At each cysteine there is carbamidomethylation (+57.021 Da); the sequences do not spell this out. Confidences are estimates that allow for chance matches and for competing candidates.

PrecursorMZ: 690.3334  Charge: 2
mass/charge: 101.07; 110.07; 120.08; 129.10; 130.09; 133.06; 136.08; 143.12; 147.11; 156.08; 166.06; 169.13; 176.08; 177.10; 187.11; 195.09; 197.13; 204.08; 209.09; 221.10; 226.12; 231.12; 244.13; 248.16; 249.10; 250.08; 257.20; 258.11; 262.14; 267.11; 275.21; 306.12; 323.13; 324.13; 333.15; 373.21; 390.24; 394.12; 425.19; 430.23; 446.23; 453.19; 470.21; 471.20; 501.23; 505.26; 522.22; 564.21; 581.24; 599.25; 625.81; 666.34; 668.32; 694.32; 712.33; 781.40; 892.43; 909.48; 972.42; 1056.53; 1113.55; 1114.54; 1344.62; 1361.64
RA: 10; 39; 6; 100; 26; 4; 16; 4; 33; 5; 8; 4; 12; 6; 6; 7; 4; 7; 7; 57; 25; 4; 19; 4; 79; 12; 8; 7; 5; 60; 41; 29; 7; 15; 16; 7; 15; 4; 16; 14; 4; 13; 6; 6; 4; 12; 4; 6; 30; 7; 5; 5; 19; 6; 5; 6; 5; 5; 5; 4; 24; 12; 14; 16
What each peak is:
* 129.10 = y1-H2O
* 249.10 = b2-H2O
* 267.11 = b2
* 275.21 = y2
* 110.07 = immonium H
* 147.11 = y1
* 581.24 = b5-H2O
* 306.12 = b3-H2O
* 130.09 = y1-NH3
* 1113.55 = y9
* 668.32 = y5
* 244.13 = internal DK
* 136.08 = immonium Y
* 333.15 = internal GFQ
* 324.13 = b3
* 390.24 = y3
* 453.19 = b4-H2O
* 505.26 = y4
* 101.07 = immonium Q
* 257.20 = y2-H2O
* 599.25 = b5
* 373.21 = y3-NH3
* 195.09 = internal HG
* 694.32 = b6-H2O
* 120.08 = immonium F
* 781.40 = y6
* 470.21 = internal HGFQ
* 471.20 = b4
* 892.43 = y7-NH3
* 972.42 = b8-H2O
* 712.33 = b6
* 625.81 = y10^2+
* 394.12 = internal YDD
* 446.23 = y7-H2O^2+
* 1056.53 = y8
Peptide candidates:
1) EHGFQIYDDKK, 99%
Mods: none
Theoretical neutral mass: 1378.6517 Da
Explained intensity: 70%
Bonds covered: 10 of 10
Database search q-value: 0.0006
Precursor neutral mass: 1378.652 Da
Order taken from the database: none

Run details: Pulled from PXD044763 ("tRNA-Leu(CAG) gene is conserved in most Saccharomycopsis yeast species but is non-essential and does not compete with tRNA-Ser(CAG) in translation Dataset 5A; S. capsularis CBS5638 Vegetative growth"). The analysed material came from Saccharomycopsis capsularis. Sample conditions: strain: CBS5638; material: cells; time: 3 days (vegetative growth); medium: YPD agar. Digestion protease: trypsin. The spectra were recorded on Q Exactive. The peak lists were processed by MaxQuant, which moves fragments of known charge to their 1+ m/z.